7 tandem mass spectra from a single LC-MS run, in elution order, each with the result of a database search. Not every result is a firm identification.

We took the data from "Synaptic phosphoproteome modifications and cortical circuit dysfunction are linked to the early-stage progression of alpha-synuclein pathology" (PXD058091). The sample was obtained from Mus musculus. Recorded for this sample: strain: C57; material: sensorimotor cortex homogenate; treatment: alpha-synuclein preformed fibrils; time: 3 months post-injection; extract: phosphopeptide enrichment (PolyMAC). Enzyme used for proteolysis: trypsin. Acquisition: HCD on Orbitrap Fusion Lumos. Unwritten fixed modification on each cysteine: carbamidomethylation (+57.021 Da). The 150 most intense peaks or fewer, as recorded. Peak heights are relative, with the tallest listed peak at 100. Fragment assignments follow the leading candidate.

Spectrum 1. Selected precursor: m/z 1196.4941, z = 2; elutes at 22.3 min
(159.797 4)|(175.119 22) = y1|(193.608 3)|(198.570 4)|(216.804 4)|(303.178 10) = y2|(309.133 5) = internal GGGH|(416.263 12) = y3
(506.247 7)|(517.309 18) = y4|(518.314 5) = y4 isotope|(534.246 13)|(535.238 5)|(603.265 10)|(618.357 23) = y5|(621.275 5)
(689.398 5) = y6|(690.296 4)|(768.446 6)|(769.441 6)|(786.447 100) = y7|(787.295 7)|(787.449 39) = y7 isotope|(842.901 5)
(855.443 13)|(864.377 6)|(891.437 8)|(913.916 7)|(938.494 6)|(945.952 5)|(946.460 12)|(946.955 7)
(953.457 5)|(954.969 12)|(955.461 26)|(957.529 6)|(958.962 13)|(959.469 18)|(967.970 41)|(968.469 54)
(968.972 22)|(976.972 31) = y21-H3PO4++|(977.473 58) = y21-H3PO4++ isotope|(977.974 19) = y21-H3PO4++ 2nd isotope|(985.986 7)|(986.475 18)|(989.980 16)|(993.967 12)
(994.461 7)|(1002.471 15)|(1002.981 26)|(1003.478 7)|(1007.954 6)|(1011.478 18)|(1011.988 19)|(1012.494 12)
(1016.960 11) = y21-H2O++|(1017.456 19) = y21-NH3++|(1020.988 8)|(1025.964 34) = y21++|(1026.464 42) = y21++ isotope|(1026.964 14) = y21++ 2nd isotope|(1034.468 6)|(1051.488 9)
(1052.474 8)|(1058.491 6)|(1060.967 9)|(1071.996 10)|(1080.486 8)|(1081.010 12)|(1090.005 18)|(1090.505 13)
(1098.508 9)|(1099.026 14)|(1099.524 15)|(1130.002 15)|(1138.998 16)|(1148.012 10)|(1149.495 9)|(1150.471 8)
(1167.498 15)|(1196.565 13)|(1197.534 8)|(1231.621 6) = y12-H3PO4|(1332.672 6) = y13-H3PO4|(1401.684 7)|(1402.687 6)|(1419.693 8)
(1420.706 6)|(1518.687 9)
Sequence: SSS[Phospho]PGAGGGHSTSTSTS[Phospho]PATTLQR
Confidence in the match: weak
Runners-up: S[Phospho]SSPGAGGGHSTSTSTS[Phospho]PATTLQR, very weak; SS[Phospho]SPGAGGGHSTSTSTS[Phospho]PATTLQR, very weak
Same sequence; the site is what is uncertain.

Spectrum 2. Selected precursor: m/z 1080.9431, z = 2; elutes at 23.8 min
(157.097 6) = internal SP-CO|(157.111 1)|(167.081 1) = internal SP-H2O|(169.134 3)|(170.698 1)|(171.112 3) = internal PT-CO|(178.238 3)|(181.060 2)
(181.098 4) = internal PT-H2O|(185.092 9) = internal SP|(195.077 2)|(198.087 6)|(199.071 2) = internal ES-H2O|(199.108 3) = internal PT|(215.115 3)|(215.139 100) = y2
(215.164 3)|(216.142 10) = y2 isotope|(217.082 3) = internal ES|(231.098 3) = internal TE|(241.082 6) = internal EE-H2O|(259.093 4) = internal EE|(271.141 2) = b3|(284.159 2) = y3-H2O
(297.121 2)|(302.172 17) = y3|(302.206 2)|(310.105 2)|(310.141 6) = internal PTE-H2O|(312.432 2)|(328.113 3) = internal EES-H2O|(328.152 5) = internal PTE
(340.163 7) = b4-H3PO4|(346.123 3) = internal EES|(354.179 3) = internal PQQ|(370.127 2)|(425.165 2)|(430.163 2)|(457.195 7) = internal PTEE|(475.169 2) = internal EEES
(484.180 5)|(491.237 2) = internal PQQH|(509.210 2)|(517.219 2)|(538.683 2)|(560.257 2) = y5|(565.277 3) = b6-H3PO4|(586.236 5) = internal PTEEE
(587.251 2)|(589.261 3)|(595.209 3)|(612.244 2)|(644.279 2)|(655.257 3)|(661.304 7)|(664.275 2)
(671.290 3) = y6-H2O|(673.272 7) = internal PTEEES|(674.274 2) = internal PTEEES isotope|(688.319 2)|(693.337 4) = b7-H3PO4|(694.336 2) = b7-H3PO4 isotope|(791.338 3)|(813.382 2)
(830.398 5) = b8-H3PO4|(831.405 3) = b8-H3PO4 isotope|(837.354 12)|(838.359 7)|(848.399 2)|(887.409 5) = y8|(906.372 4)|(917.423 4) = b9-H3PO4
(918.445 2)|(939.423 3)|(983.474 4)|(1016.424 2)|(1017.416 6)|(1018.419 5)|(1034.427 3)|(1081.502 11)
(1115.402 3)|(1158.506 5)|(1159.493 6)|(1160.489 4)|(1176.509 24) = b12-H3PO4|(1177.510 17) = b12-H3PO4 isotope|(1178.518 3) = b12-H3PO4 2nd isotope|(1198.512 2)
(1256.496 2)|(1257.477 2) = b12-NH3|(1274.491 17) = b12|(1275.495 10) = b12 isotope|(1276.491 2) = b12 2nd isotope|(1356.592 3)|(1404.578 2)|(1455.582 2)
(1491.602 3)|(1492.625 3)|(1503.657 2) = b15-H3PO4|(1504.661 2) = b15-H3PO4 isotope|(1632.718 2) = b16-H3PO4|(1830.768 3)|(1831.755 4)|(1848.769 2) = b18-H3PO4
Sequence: AAQS[Phospho]PQQHSSGDPTEEESPV
Confidence in the match: strong
Runners-up: AAQSPQQHS[Phospho]SGDPTEEESPV, very weak
Same sequence; the site is what is uncertain.
Error: +3.3 ppm; Share of listed intensity explained: 66%; Backbone bonds with an ion: 5 of 19

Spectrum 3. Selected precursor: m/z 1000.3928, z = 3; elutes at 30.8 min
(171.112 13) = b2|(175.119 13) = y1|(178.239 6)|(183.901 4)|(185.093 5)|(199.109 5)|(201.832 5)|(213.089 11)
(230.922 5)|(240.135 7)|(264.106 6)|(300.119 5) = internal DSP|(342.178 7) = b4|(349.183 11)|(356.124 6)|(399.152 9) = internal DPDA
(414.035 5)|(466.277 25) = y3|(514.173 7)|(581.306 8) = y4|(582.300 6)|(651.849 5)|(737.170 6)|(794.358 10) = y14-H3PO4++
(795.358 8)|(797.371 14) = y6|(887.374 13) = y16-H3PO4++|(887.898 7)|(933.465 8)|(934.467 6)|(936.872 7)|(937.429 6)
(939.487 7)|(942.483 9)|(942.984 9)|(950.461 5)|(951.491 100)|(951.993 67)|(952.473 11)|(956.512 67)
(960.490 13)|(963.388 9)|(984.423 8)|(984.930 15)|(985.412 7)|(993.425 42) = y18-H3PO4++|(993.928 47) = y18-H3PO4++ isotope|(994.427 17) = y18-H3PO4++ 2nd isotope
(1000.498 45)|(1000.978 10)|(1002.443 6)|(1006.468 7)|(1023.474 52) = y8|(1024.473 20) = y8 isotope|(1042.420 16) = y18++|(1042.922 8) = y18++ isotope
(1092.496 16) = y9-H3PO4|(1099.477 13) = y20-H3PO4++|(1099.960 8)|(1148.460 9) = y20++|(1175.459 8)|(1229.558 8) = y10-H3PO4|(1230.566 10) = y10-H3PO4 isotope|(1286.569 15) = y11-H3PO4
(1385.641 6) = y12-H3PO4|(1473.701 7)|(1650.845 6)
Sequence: GLNGCDSPDPDADDSVGHS[Phospho]PESEDKYR
Confidence in the match: very strong
Error: +0.2 ppm; Share of listed intensity explained: 41%; Backbone bonds with an ion: 9 of 26

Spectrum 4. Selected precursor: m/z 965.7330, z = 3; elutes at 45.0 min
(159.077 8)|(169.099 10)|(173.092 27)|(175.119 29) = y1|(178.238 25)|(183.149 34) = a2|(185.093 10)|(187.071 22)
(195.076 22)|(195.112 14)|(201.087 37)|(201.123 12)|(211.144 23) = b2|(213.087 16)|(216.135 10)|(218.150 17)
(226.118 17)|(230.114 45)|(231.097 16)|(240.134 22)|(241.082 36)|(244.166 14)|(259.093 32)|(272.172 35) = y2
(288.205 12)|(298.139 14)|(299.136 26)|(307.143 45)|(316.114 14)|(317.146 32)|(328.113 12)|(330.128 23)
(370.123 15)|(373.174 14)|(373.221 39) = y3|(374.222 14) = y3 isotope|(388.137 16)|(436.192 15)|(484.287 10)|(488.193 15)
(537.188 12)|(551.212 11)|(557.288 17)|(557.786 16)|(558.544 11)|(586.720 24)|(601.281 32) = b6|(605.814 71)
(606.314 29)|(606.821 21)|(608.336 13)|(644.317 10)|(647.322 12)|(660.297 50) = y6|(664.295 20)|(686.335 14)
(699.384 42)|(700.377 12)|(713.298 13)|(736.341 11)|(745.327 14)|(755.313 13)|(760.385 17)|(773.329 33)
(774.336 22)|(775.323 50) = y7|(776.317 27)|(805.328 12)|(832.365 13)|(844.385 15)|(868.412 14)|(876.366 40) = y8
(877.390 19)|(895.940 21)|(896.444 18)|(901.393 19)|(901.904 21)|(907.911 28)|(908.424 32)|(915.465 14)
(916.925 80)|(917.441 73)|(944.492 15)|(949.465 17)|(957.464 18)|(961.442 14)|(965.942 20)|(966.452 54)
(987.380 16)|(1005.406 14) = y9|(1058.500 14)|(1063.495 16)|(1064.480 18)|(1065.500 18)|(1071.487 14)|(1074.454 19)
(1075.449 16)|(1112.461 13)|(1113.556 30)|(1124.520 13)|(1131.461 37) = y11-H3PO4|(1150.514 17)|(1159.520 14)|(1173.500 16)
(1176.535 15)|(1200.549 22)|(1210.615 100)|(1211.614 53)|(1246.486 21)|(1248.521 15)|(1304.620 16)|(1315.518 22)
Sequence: LPSSTDKEVVDT[Phospho]LSNGS[Phospho]ETDGDDTPR
Confidence in the match: very weak
Runners-up: LPS[Phospho]STDKEVVDTLSNGS[Phospho]ETDGDDTPR, very weak; LPSSTDKEVVDTLS[Phospho]NGS[Phospho]ETDGDDTPR, very weak; LPSS[Phospho]TDKEVVDTLSNGS[Phospho]ETDGDDTPR, very weak
Same sequence; the site is what is uncertain.

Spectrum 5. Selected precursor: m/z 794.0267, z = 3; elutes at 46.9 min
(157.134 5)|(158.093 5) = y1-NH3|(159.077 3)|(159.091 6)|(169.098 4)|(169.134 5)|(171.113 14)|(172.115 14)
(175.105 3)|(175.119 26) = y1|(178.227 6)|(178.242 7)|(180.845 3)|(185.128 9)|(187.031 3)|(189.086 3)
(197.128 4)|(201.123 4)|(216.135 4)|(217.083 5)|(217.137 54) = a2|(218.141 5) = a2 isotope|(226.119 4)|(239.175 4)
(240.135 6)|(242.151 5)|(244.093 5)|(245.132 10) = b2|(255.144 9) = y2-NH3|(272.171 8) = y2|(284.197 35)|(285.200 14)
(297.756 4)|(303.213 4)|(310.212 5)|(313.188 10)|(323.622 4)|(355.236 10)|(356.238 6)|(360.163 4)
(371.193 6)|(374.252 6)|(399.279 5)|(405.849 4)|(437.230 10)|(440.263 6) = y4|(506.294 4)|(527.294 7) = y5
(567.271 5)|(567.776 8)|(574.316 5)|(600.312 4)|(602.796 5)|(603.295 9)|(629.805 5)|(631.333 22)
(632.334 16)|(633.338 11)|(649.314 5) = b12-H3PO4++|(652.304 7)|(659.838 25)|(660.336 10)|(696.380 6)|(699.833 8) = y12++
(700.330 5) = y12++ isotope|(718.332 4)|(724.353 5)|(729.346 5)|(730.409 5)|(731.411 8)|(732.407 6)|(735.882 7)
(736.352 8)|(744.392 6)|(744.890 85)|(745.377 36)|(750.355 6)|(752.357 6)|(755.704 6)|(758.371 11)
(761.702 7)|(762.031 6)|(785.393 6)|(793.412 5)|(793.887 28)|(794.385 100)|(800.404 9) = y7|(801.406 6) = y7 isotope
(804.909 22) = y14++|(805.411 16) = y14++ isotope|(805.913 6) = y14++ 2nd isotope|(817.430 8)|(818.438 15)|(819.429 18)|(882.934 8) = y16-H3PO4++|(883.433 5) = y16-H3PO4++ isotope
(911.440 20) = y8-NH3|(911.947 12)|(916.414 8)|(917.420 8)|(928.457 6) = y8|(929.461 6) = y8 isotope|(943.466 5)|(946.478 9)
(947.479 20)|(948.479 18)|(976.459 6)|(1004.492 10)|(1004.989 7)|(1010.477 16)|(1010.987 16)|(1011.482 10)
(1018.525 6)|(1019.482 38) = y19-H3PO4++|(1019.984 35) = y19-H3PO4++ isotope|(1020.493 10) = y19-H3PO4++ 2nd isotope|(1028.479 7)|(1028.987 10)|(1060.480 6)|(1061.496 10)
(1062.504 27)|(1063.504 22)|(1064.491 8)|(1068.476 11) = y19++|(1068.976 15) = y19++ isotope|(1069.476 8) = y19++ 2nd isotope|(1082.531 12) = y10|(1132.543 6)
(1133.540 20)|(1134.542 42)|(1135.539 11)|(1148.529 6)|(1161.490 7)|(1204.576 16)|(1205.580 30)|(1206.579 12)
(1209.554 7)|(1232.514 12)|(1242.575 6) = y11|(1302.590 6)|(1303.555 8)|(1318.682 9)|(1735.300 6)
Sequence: MISEGSS[Phospho]PIRCPGQCLSPAPR
Confidence in the match: moderate
Runners-up: MISEGS[Phospho]SPIRCPGQCLSPAPR, very weak
Same sequence; the site is what is uncertain.

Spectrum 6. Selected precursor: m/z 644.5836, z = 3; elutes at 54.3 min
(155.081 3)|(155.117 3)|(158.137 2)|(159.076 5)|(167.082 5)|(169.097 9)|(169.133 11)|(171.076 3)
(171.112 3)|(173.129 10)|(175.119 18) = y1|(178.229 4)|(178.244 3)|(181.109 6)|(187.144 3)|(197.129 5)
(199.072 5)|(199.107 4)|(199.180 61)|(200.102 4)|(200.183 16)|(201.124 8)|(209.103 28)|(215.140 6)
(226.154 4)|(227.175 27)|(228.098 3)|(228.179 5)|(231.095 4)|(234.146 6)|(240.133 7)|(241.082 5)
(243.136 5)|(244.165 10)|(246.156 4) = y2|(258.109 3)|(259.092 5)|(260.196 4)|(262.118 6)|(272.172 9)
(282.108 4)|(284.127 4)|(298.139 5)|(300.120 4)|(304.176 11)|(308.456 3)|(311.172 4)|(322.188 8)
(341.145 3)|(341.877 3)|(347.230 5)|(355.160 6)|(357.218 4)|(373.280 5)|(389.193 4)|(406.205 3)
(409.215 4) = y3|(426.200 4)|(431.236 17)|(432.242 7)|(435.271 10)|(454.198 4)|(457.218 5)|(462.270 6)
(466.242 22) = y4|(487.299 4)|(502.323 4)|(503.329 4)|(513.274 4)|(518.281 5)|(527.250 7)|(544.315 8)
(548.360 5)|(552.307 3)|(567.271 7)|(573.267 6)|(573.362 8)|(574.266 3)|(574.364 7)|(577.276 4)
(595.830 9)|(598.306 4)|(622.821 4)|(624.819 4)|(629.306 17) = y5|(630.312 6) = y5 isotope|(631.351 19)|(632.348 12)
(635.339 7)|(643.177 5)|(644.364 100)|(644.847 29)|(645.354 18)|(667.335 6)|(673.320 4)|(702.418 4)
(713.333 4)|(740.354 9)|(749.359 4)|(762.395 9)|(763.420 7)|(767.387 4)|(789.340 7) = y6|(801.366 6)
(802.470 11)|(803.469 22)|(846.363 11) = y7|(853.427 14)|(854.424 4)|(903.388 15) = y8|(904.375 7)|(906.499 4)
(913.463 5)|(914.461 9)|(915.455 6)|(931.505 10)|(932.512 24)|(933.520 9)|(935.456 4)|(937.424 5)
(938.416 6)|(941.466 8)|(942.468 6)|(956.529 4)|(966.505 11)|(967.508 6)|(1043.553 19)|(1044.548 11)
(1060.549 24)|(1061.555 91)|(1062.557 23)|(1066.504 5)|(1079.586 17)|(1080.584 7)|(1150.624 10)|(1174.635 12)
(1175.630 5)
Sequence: S[Phospho]CSLDLGDTGGCYGYAR
Confidence in the match: weak
Runners-up: SCS[Phospho]LDLGDTGGCYGYAR, very weak; SCSLDLGDT[Phospho]GGCYGYAR, very weak
Same sequence; the site is what is uncertain.
Probable co-eluting peptide: HALIIYDDLSK/2 at m/z 644.35, with b2 209.103, y2 234.146, b3 322.188, y3 347.230, b4 435.271, b5 548.360, y7 853.427

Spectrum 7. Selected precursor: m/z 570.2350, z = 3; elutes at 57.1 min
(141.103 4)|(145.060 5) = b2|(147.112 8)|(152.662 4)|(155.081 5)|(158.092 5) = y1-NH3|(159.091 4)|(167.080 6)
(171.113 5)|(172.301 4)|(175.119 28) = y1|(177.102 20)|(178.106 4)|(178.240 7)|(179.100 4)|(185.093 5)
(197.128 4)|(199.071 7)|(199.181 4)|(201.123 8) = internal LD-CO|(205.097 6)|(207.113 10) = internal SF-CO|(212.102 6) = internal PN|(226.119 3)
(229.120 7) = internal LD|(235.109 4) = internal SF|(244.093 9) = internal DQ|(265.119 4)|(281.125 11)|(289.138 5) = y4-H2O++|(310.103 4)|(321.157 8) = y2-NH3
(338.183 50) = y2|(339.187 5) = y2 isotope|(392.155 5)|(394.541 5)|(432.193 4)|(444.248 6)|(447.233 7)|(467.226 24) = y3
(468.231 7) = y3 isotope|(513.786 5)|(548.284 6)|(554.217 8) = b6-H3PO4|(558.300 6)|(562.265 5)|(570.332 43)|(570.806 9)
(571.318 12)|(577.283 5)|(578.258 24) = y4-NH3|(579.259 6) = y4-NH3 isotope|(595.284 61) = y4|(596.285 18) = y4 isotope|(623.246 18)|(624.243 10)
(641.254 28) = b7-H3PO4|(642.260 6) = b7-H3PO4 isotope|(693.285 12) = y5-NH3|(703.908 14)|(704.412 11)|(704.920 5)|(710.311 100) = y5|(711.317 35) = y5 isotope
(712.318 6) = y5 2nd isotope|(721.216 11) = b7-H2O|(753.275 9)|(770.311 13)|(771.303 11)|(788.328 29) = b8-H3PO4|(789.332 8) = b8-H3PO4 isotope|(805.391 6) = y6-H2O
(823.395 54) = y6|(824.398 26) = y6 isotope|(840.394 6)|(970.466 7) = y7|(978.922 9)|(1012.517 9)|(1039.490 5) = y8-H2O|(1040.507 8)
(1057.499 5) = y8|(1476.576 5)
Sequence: GSES[Phospho]PNSFLDQEYR
Confidence in the match: very strong
Error: +3.2 ppm; Share of listed intensity explained: 63%; Backbone bonds with an ion: 9 of 13